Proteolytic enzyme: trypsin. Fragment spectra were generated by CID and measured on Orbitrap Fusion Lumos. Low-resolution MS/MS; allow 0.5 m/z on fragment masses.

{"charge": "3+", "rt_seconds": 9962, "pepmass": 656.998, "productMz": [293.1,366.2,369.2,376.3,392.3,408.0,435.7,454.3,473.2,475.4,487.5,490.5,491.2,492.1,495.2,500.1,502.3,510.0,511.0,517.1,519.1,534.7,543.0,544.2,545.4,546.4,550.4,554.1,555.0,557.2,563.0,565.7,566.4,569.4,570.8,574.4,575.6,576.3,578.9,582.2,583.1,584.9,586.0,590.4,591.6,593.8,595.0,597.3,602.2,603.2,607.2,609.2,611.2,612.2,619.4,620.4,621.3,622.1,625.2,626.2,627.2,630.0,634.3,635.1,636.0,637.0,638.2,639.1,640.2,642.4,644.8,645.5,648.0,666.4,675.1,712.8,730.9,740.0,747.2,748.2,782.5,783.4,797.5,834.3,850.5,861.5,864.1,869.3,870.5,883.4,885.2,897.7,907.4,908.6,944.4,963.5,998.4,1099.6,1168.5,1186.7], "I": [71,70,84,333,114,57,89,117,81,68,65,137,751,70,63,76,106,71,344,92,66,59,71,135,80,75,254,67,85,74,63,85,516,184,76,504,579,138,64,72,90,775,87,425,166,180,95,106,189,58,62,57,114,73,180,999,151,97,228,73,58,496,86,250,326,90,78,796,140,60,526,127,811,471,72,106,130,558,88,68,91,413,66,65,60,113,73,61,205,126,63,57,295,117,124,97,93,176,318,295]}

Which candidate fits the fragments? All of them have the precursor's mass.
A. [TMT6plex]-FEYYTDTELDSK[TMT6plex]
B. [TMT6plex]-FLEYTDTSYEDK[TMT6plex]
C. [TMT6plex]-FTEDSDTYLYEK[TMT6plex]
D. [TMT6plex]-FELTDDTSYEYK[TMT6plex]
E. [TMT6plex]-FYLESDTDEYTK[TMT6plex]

The answer is B.

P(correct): 99%
Annotated peaks: [(376.3, "y1"), (392.3, "y4(2+)"), (435.7, "y5(2+)"), (491.2, "y2"), (492.1, "y2 M+1"), (544.2, "y7(2+)"), (550.4, "b7(2+)"), (584.9, "b8-H2O(2+)"), (593.8, "b8(2+)"), (619.4, "b3"), (620.4, "y3"), (621.3, "y3 M+1"), (666.4, "b9-H2O(2+)"), (730.9, "b10-H2O(2+)"), (740.0, "b10(2+)"), (782.5, "b4"), (783.4, "y4"), (870.5, "y5"), (883.4, "b5"), (998.4, "b6"), (1099.6, "b7"), (1168.5, "b8-H2O"), (1186.7, "b8")]